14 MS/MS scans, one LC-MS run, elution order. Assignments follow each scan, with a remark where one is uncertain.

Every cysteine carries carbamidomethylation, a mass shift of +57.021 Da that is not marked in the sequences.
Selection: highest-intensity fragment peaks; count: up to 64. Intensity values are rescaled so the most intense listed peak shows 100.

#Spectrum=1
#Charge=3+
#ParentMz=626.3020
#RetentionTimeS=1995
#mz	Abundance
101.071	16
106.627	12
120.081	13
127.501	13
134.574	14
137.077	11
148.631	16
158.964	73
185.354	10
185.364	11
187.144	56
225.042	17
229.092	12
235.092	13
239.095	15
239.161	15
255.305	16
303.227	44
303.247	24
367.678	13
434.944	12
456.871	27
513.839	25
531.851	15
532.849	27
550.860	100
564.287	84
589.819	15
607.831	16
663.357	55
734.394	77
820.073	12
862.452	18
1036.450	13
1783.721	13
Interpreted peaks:
imm. Q	101.071
imm. F	120.081
a2	187.144
y4	564.287
y5	663.357
y6	734.394
y7	862.452
First choice: TLNNQTDNNQAVFQNR, probability 90%
Calculated monoisotopic mass: 1875.8824 Da
Cleavages seen: 4 of 15
Measured neutral mass: 1875.884 Da

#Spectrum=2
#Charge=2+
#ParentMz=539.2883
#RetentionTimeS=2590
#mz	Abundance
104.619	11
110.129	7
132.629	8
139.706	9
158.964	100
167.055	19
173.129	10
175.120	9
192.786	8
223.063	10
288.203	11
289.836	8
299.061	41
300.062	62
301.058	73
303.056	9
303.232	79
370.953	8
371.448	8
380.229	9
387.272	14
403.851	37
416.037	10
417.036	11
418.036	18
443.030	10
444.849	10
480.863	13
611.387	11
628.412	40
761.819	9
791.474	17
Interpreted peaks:
y1	175.120
y2	288.203
y3	387.272
y5-NH3	611.387
y5	628.412
y6	791.474
First choice: GDNYQLVLR, probability 90%
Calculated monoisotopic mass: 1076.5615 Da
Cleavages seen: 5 of 8
Measured neutral mass: 1076.562 Da

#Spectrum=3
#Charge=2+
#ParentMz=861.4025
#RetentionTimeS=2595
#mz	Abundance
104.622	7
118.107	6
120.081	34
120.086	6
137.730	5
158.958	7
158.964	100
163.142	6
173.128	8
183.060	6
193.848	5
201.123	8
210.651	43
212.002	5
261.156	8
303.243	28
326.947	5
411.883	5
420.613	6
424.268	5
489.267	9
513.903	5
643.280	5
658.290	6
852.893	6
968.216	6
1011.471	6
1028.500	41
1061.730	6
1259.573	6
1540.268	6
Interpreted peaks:
imm. F	120.081
a2	173.128
b2	201.123
y2	261.156
y4	489.267
precursor-NH3++	852.893
y9-NH3	1011.471
y9	1028.500
First choice: LSFDGSSPDNNVDINK, probability 90%
Calculated monoisotopic mass: 1720.7904 Da
Cleavages seen: 4 of 15
Measured neutral mass: 1720.790 Da

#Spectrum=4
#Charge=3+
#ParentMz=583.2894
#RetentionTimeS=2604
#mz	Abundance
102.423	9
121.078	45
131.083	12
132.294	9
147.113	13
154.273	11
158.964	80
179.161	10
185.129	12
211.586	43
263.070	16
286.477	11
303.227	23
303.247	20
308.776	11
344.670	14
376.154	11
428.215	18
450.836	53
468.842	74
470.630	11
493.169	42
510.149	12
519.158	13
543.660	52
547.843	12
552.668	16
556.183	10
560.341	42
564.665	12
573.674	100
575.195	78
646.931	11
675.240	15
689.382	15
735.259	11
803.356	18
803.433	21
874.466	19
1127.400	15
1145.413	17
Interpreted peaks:
y1	147.113
b2	185.129
b4	428.215
y6	560.341
y7	689.382
b7	803.356
y8	803.433
y9	874.466
First choice: LANEIM[Oxidation]DAANETGAAIK, probability 99%
Calculated monoisotopic mass: 1746.8458 Da
Cleavages seen: 8 of 16
Measured neutral mass: 1746.846 Da

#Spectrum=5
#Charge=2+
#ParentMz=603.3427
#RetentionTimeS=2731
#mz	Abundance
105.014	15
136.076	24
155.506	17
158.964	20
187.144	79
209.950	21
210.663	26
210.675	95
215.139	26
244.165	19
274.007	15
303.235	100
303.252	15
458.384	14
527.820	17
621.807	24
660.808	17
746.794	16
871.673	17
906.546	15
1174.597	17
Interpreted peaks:
imm. Y	136.076
a2	187.144
b2	215.139
y2	244.165
First choice: TLYQETILPK, probability 60%
Measured neutral mass: 1204.671 Da

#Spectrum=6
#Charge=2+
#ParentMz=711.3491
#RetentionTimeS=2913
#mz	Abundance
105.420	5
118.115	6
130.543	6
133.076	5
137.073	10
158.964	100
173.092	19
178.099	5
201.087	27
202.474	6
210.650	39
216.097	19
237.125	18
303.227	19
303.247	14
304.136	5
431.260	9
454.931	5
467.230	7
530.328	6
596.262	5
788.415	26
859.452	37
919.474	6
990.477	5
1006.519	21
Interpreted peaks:
a2	173.092
b2	201.087
y5	431.260
y6	530.328
y8	788.415
y9	859.452
y10	1006.519
First choice: AETNFAEEVAAAAK, probability 90%
Calculated monoisotopic mass: 1420.6834 Da
Cleavages seen: 6 of 13
Measured neutral mass: 1420.684 Da

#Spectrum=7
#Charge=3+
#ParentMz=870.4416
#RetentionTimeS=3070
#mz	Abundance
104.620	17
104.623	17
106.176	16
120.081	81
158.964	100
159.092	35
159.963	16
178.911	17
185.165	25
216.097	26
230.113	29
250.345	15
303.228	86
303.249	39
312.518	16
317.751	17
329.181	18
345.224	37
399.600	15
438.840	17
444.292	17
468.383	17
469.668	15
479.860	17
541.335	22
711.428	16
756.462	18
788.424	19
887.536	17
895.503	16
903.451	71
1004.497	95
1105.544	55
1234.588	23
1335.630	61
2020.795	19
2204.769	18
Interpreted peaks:
imm. F	120.081
a2	185.165
internal SQ	216.097
internal TQ	230.113
internal VTQ	329.181
y3	345.224
y4	444.292
b5	541.335
y7	788.424
y8	903.451
y9	1004.497
y10	1105.544
y11	1234.588
y12	1335.630
First choice: IVTQVQTAASQFTETTDTNEVAVR, probability 90%
Calculated monoisotopic mass: 2608.2980 Da
Cleavages seen: 9 of 23
Measured neutral mass: 2608.303 Da

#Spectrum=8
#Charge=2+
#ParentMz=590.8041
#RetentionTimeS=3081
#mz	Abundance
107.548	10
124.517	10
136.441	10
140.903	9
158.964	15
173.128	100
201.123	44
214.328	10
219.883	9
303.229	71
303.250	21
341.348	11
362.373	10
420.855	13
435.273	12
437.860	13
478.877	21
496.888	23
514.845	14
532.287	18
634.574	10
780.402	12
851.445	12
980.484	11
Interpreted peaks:
a2	173.128
b2	201.123
y4	532.287
y6	780.402
y7	851.445
y8	980.484
First choice: SLEAFTAQWK, probability 90%
Calculated monoisotopic mass: 1179.5924 Da
Cleavages seen: 4 of 9
Measured neutral mass: 1179.594 Da

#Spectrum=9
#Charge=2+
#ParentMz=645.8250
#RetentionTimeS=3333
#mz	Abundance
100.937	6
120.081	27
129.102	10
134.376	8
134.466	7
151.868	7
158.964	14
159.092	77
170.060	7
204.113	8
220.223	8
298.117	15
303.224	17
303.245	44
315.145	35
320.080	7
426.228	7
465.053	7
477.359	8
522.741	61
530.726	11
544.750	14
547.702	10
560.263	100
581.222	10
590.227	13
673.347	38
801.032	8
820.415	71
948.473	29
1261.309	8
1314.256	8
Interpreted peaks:
imm. F	120.081
a2	129.102
imm. W	159.092
internal WQ	315.145
y4	560.263
y5	673.347
y6	820.415
y7	948.473
First choice: GVWQFIPQCR, probability 90%
Calculated monoisotopic mass: 1289.6339 Da
Cleavages seen: 4 of 9
Measured neutral mass: 1289.635 Da

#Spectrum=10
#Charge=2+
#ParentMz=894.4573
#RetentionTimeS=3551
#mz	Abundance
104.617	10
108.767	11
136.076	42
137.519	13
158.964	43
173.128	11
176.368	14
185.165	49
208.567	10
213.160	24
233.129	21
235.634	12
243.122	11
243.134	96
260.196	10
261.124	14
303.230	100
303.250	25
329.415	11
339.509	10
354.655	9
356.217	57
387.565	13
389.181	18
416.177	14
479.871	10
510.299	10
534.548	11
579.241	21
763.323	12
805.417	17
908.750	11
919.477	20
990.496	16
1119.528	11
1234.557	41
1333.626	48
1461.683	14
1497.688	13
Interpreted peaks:
b2	243.134
b3	356.217
y7	805.417
y9	990.496
y10	1119.528
y11	1234.557
y12	1333.626
First choice: IEIVVDEGQVDMVVDK, probability 90%
Calculated monoisotopic mass: 1786.9023 Da
Cleavages seen: 7 of 15
Measured neutral mass: 1786.900 Da

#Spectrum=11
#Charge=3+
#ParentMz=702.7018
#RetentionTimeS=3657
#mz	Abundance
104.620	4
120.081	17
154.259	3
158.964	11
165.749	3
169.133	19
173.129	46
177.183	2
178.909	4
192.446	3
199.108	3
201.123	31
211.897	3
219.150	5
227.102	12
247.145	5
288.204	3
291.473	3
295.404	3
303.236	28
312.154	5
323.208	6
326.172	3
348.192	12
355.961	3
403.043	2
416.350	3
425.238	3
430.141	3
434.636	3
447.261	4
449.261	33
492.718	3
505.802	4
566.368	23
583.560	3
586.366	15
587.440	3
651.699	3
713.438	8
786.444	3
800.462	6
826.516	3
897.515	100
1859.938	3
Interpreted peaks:
imm. F	120.081
a2	173.129
b2	201.123
internal VF-CO	219.150
internal VF	247.145
y2	288.204
internal PVD	312.154
b3	348.192
internal IPVD	425.238
b4	447.261
y8++	449.261
y9++	505.802
y5	586.366
y7	800.462
y8	897.515
First choice: TVFVSSSM[Oxidation]GPSIPVDINALR, probability 90%
Calculated monoisotopic mass: 2105.0827 Da
Cleavages seen: 8 of 19
Measured neutral mass: 2105.084 Da

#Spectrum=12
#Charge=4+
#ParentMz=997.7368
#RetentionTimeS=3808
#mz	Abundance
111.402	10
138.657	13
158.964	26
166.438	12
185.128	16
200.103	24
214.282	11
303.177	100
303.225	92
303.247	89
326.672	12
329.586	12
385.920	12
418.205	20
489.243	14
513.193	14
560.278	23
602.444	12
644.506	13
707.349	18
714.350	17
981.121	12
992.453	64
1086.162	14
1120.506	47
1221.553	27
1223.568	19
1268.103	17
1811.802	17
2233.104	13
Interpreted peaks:
b2	185.128
internal AQ	200.103
y2	303.177
y3	418.205
y4	489.243
y5	560.278
y6	707.349
b7	714.350
y9	992.453
y10	1120.506
y11	1221.553
y21-NH3++	1223.568
y16	1811.802
First choice: ALTDNAQSLVNGAAQAVYNKFPYTTQTQGNNFAADQR, probability 90%
Calculated monoisotopic mass: 3986.9147 Da
Cleavages seen: 11 of 36
Measured neutral mass: 3986.918 Da

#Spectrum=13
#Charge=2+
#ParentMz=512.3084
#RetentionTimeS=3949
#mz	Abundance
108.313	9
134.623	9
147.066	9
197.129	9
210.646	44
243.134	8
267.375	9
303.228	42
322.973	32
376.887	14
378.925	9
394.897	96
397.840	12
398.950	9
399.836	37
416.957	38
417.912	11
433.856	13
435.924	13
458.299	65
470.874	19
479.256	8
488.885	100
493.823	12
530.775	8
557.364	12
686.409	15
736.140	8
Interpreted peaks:
a2	197.129
y4	458.299
y5	557.364
y6	686.409
First choice: [Gln->pyro-Glu]-QLIEVPLTK, probability 90%
Calculated monoisotopic mass: 1022.6012 Da
Cleavages seen: 3 of 8
Measured neutral mass: 1022.602 Da

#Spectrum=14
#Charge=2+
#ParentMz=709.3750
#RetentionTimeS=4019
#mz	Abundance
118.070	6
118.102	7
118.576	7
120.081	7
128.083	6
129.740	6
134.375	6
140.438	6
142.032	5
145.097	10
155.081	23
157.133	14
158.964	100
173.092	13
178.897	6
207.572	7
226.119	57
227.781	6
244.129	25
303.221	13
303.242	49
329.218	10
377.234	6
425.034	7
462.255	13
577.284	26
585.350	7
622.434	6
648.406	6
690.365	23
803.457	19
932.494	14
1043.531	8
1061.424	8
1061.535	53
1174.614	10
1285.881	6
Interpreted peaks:
a2	145.097
b2-H2O	155.081
b2	173.092
b3-H2O	226.119
b3	244.129
y3-H2O	329.218
y4	462.255
y5	577.284
y6	690.365
y7	803.457
y8	932.494
y9-H2O	1043.531
y9	1061.535
y10	1174.614
First choice: ATAIEELIDDSIK, probability 99%
Calculated monoisotopic mass: 1416.7348 Da
Cleavages seen: 8 of 12
Measured neutral mass: 1416.735 Da

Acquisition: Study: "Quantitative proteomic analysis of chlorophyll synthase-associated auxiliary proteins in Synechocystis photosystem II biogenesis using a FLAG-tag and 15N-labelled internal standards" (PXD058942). Biological source: Synechocystis sp. PCC 6803. Conditions of this sample: strain: FLAG-ChlG/ΔchlG/ΔhliC; genotype: FLAG-tagged ChlG, chlG deletion, hliC knockout; material: thylakoid membranes; treatment: high light (300 µmol photons m-2 s-1); time: 2 h high light; medium: BG11; extract: anti-FLAG pulldown of FLAG-ChlG complexes. Protease used: trypsin. Instrument for these spectra: Q Exactive HF.